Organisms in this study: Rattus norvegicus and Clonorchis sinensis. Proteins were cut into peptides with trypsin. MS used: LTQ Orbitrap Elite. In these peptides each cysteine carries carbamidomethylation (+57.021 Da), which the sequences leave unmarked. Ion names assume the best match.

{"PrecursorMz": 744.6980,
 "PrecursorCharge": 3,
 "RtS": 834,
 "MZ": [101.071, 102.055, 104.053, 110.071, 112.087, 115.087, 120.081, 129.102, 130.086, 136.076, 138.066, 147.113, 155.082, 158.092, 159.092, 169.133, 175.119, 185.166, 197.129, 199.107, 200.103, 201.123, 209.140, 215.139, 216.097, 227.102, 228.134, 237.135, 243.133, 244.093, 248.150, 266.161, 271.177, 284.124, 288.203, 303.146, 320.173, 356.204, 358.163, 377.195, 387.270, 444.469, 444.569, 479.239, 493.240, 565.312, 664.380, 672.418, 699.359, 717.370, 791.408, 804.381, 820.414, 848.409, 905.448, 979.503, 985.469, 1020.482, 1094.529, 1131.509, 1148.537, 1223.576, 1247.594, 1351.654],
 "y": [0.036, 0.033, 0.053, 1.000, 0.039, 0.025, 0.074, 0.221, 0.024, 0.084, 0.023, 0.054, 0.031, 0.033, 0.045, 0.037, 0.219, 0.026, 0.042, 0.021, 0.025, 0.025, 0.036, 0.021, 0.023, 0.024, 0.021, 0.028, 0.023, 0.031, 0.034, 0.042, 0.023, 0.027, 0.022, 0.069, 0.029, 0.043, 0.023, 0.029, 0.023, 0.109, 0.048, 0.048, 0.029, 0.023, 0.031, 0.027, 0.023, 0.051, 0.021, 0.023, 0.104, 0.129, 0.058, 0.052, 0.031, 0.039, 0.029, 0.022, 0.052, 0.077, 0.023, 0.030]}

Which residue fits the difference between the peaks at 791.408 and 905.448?
Peak-to-peak difference 114.040; matches asparagine (N), residue mass 114.043.

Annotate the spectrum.
175.119 [y1] | 288.203 [y2] | 387.270 [y3] | 791.408 [y7] | 905.448 [y8] | 1020.482 [y9] | 1148.537 [y10] | 1247.594 [y11] | 200.103 [b2] | 356.204 [b3] | 717.370 [b6] | 848.409 [b7] | 985.469 [b8] | 493.240 [b8^2] | 158.092 [y1-17] | 271.177 [y2-17] | 1131.509 [y10-17] | 699.359 [b6-18] | 820.414 [a7] | 209.140 [int. HV-28] | 216.097 [int. QD-28] | 228.134 [int. VQ] | 237.135 [int. HV] | 244.093 [int. QD] | 101.071 [Q immonium] | 102.055 [E immonium] | 104.053 [M immonium] | 110.071 [H immonium] | 112.087 [R-17 immonium] | 136.076 [Y immonium]

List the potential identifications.
AQRPYTMHVQDNSGMEVIR
Estimated probability: 0.99
Other contenders: n/a
Looks chimeric with: HKEDWEVGAYVR, charge 2, m/z 744.87; its peaks: 266.161 [b2] | 565.312 [y5] | 664.380 [y6] | 979.503 [y8] | 1094.529 [y9] | 1223.576 [y10]